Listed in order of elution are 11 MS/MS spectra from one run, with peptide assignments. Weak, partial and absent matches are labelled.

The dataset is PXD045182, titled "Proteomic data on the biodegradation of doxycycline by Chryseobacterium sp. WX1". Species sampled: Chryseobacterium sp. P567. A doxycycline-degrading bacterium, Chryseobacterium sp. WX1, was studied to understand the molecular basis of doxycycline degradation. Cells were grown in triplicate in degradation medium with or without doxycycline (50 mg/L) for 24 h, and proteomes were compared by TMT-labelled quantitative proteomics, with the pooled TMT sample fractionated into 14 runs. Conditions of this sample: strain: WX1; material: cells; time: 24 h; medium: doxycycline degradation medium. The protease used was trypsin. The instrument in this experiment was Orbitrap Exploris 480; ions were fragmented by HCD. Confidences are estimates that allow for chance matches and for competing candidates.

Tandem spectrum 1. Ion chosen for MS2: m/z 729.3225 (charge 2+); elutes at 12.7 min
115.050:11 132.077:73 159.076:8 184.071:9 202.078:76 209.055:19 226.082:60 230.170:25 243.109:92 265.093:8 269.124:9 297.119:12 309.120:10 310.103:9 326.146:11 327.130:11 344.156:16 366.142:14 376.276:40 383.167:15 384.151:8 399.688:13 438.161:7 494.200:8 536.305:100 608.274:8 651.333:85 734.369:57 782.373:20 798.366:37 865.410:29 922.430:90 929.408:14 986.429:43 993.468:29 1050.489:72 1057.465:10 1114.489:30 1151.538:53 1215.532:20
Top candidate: NQTGAGMM[+15.9949]DC[+57.0215]K[+229.1629]
Confidence in the match: 0.70
Not ruled out: NQTGAGM[+15.9949]MDC[+57.0215]K[+229.1629] (0.25)
Fragment matches (first sequence):
| m/z | ion |
|---|---|
| 159.076 | int TG |
| 226.082 | b2-NH3+ |
| 230.170 | tag ion |
| 243.109 | b2+ |
| 326.146 | b3-H2O+ |
| 327.130 | b3-NH3+ |
| 344.156 | b3+ |
| 376.276 | y1+ |
| 383.167 | b4-H2O+ |
| 384.151 | b4-NH3+ |
| 536.305 | y2+ |
| 608.274 | y9++ |
| 651.333 | y3+ |
| 734.369 | y4-CH4SO+ |
| 798.366 | y4+ |
| 865.410 | y5-CH4SO+ |
| 922.430 | y6-CH4SO+ |
| 929.408 | y5+ |
| 986.429 | y6+ |
| 993.468 | y7-CH4SO+ |
| 1050.489 | y8-CH4SO+ |
| 1057.465 | y7+ |
| 1114.489 | y8+ |
| 1151.538 | y9-CH4SO+ |
| 1215.532 | y9+ |

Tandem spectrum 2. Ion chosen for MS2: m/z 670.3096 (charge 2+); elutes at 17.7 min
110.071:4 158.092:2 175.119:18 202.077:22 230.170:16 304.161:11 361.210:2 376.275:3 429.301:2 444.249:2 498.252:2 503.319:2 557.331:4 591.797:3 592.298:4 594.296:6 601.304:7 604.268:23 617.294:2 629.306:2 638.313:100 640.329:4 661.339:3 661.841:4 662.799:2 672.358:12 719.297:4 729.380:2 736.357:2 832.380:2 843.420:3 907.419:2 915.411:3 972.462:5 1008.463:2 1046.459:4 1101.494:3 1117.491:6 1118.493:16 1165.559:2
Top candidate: [+229.1629]-MM[+15.9949]IN[+0.9840]GNEER
Confidence in the match: 0.95
PTMs: a TMT 6/10/11-plex tag on the N-terminus, oxidation on M2 and deamidation on N4
Fragment matches:
| m/z | ion |
|---|---|
| 158.092 | y1-NH3+ |
| 175.119 | y1+ |
| 230.170 | tag ion |
| 304.161 | y2+ |
| 361.210 | b1+ |
| 444.249 | b2-CH4SO+ |
| 557.331 | b3-CH4SO+ |
| 604.268 | y5+ |
| 638.313 | p-CH4SO++ |
| 672.358 | b4-CH4SO+ |
| 719.297 | y6+ |
| 729.380 | b5-CH4SO+ |
| 736.357 | b4+ |
| 832.380 | y7+ |
| 843.420 | b6-CH4SO+ |
| 907.419 | b6+ |
| 915.411 | y8-CH4SO+ |
| 972.462 | b7-CH4SO+ |

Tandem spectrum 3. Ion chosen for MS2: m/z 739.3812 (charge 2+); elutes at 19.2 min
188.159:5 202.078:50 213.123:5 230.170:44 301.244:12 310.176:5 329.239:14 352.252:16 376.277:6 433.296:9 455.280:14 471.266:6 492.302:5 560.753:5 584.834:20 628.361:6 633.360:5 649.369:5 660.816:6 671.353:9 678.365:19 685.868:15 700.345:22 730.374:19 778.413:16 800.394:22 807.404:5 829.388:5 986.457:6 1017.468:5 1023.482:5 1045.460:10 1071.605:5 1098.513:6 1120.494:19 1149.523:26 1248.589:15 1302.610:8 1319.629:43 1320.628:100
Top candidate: [+229.1629]-VYADESEGK[+229.1629], carrying a sodium ion in place of a proton (+21.982 Da) at an undetermined site
Confidence in the match: 0.90
Fragment matches:
| m/z | ion |
|---|---|
| 230.170 | tag ion |
| 301.244 | a1+ |
| 329.239 | b1+ |
| 376.277 | y1+ |
| 433.296 | y2+ |
| 492.302 | b2+ |
| 649.369 | y4+ |
| 678.365 | b4+ |
| 730.374 | p-H2O++ |
| 800.394 | y5+ |
| 829.388 | b5+ |
| 986.457 | y7+ |
| 1017.468 | a7+ |
| 1045.460 | b7+ |
| 1149.523 | y8+ |

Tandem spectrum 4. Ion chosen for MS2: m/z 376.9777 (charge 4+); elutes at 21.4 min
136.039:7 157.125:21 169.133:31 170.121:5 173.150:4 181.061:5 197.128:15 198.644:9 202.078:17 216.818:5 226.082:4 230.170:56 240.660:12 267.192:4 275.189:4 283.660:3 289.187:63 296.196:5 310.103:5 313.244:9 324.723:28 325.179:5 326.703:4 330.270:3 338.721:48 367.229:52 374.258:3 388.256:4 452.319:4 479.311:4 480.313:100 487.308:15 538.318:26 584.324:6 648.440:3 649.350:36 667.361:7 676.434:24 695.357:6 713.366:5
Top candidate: [+229.1629]-HIPVVEN[-17.0265]QK[+229.1629]
Confidence in the match: 0.45
Not ruled out: [+229.1629]-HIPVVENQ[-17.0265]K[+229.1629] (0.25); something unlisted (0.30)
Fragment matches (first sequence):
| m/z | ion |
|---|---|
| 169.133 | int PV-CO |
| 197.128 | int PV |
| 226.082 | int N[-17.0265]Q |
| 230.170 | tag ion |
| 240.660 | b2++ |
| 289.187 | b3++ |
| 296.196 | int PVV |
| 338.721 | b4++ |
| 367.229 | b1+ |
| 388.256 | b5++ |
| 452.319 | a2+ |
| 480.313 | b2+ |
| 487.308 | y2-NH3+ |
| 584.324 | y3-NH3+ |
| 648.440 | a4+ |
| 676.434 | b4+ |
| 713.366 | y4-NH3+ |

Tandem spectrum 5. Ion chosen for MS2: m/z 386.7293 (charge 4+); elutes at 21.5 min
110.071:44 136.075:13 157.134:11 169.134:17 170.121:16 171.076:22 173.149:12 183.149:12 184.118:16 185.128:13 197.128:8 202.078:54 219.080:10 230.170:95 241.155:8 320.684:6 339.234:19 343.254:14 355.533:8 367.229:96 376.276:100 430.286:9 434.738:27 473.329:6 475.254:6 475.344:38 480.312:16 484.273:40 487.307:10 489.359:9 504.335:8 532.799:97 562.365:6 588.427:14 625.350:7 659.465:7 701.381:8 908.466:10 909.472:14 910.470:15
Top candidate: [+229.1629]-HIPVVENQK[+229.1629] with a sodium ion in place of a proton (+21.982 Da) (unlocalised)
Confidence in the match: 0.90
Fragment matches:
| m/z | ion |
|---|---|
| 110.071 | imm. H |
| 169.134 | int PV-CO |
| 184.118 | b1++ |
| 197.128 | int PV |
| 230.170 | tag ion |
| 339.234 | a1+ |
| 367.229 | b1+ |
| 376.276 | y1+ |
| 434.738 | y5++ |
| 480.312 | b2+ |
| 484.273 | y6++ |
| 487.307 | y2-NH3+ |
| 504.335 | y2+ |
| 532.799 | y7++ |

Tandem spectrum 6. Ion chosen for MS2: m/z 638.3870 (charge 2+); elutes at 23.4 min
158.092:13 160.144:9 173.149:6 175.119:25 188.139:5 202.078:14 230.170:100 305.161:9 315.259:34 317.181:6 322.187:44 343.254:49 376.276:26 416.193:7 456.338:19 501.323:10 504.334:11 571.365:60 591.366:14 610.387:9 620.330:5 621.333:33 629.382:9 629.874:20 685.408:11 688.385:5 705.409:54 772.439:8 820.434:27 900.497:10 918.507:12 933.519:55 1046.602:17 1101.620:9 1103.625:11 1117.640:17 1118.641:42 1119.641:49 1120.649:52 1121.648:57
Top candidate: [+229.1629]-ILDNSQK[+229.1629]
Confidence in the match: 0.99
PTMs: a TMT 6/10/11-plex tag on the N-terminus and a TMT 6/10/11-plex tag on K7; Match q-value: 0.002
Fragment matches:
| m/z | ion |
|---|---|
| 230.170 | tag ion |
| 315.259 | a1+ |
| 343.254 | b1+ |
| 376.276 | y1+ |
| 456.338 | b2+ |
| 504.334 | y2+ |
| 571.365 | b3+ |
| 591.366 | y3+ |
| 629.382 | p-H2O++ |
| 629.874 | p-NH3++ |
| 685.408 | b4+ |
| 688.385 | y4-NH3+ |
| 705.409 | y4+ |
| 772.439 | b5+ |
| 820.434 | y5+ |
| 900.497 | b6+ |
| 933.519 | y6+ |

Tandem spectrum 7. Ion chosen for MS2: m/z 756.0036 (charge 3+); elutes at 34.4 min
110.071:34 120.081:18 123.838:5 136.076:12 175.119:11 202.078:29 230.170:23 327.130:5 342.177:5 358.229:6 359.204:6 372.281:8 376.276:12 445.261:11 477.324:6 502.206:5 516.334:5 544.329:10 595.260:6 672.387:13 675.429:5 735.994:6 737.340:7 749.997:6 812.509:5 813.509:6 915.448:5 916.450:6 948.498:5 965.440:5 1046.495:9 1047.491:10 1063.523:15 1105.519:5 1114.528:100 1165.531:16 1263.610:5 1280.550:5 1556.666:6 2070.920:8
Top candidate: [+229.1629]-GASVQFEDAEVEAFC[+57.0215]PSR and a calcium ion in place of two protons (+37.947 Da), position not fixed by the fragments
Confidence in the match: 0.90
Fragment matches:
| m/z | ion |
|---|---|
| 120.081 | imm. F |
| 175.119 | y1+ |
| 230.170 | tag ion |
| 342.177 | y3-NH3+ |
| 358.229 | b2+ |
| 359.204 | y3+ |
| 445.261 | b3+ |
| 502.206 | y8++ |
| 516.334 | a4+ |
| 544.329 | b4+ |
| 672.387 | b5+ |
| 737.340 | y6+ |
| 749.997 | p-H2O+++ |
| 948.498 | b7+ |
| 1046.495 | b8-NH3+ |
| 1047.491 | b8-NH3+ isotope |
| 1063.523 | b8+ |
| 1263.610 | b10+ |

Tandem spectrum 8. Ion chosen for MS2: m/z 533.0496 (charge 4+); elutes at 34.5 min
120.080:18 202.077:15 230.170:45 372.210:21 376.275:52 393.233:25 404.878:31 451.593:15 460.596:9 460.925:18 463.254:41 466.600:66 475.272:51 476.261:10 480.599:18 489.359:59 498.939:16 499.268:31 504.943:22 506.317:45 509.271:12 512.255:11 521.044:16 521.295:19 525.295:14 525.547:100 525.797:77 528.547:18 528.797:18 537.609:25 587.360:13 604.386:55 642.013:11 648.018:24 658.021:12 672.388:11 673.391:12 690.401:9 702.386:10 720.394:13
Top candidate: [+229.1629]-YLPSPLDK[+229.1629]DDIK[+229.1629] + a calcium ion in place of two protons (+37.947 Da) (site open)
Confidence in the match: 0.90
Fragment matches:
| m/z | ion |
|---|---|
| 230.170 | tag ion |
| 376.275 | y1+ |
| 393.233 | b1+ |
| 480.599 | y8+++ |
| 489.359 | y2+ |
| 506.317 | b2+ |
| 528.547 | p-H2O++++ |
| 528.797 | p-NH3++++ |
| 587.360 | y3-NH3+ |
| 604.386 | y3+ |
| 672.388 | b4-H2O+ |
| 690.401 | b4+ |
| 702.386 | y4-NH3+ |
| 720.394 | y8++ |

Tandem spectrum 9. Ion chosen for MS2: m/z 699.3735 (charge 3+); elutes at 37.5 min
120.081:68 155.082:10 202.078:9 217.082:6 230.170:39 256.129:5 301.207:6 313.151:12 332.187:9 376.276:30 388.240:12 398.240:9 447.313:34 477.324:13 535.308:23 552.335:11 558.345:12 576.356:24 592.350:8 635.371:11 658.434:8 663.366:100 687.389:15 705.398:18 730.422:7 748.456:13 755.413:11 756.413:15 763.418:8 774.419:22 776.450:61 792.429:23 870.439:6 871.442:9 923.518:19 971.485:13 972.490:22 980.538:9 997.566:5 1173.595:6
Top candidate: [+229.1629]-ASFQIFGNN[-17.0265]ISEEAK[+229.1629]
Confidence in the match: 0.35
Not ruled out: [+229.1629]-ASFQIFGN[-17.0265]NISEEAK[+229.1629] (0.35); something unlisted (0.30)
Fragment matches (first sequence):
| m/z | ion |
|---|---|
| 120.081 | imm. F |
| 217.082 | int SE |
| 230.170 | tag ion |
| 301.207 | b1+ |
| 376.276 | y1+ |
| 388.240 | b2+ |
| 447.313 | y2+ |
| 535.308 | b3+ |
| 558.345 | y3-H2O+ |
| 576.356 | y3+ |
| 635.371 | a4+ |
| 663.366 | b4+ |
| 687.389 | y4-H2O+ |
| 705.398 | y4+ |
| 748.456 | a5+ |
| 774.419 | y5-H2O+ |
| 776.450 | b5+ |
| 792.429 | y5+ |
| 923.518 | b6+ |
| 980.538 | b7+ |
| 1173.595 | y9+ |

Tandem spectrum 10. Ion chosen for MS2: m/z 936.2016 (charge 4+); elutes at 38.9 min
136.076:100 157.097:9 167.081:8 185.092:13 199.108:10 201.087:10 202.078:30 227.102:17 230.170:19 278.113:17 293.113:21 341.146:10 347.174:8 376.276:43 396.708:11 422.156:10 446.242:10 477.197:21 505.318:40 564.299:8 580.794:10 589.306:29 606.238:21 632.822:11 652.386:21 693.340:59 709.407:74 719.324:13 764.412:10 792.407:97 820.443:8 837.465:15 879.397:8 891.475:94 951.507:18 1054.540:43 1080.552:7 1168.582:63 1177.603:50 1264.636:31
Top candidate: [+229.1629]-GNYEVVYNPSYEELYQ[+0.9840]AEVSPENQGFEK[+229.1629]
Confidence in the match: 0.75
Not ruled out: [+229.1629]-GNYEVVYNPSYEELYQAEVSPENQGFEK[+229.1629] isolated at M+1 (0.10)
Fragment matches (first sequence):
| m/z | ion |
|---|---|
| 136.076 | imm. Y |
| 157.097 | int PS-CO |
| 167.081 | int PS-H2O |
| 185.092 | int PS |
| 199.108 | int PE-CO |
| 201.087 | int Q[+0.9840]A |
| 227.102 | int PE |
| 230.170 | tag ion |
| 278.113 | int NY |
| 293.113 | int YE |
| 341.146 | int PEN |
| 376.276 | y1+ |
| 422.156 | int YEE |
| 477.197 | int PSYE |
| 505.318 | y2+ |
| 564.299 | b3+ |
| 580.794 | y8-NH3++ |
| 589.306 | y8++ |
| 606.238 | int PSYEE |
| 632.822 | y9++ |
| 652.386 | y3+ |
| 693.340 | b4+ |
| 709.407 | y4+ |
| 719.324 | int PSYEEL |
| 764.412 | a5+ |
| 792.407 | b5+ |
| 820.443 | y5-NH3+ |
| 837.465 | y5+ |
| 891.475 | b6+ |
| 951.507 | y6+ |
| 1054.540 | b7+ |
| 1080.552 | y7+ |
| 1168.582 | b8+ |
| 1177.603 | y8+ |
| 1264.636 | y9+ |

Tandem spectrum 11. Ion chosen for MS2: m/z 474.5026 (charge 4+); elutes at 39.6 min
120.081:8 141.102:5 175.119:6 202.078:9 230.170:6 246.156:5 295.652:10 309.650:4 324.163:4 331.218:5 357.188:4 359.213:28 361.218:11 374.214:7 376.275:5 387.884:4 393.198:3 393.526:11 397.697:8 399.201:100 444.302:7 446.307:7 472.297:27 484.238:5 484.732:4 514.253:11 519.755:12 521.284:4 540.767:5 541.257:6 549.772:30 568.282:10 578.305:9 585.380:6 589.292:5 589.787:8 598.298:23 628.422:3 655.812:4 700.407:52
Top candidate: no peptide assigned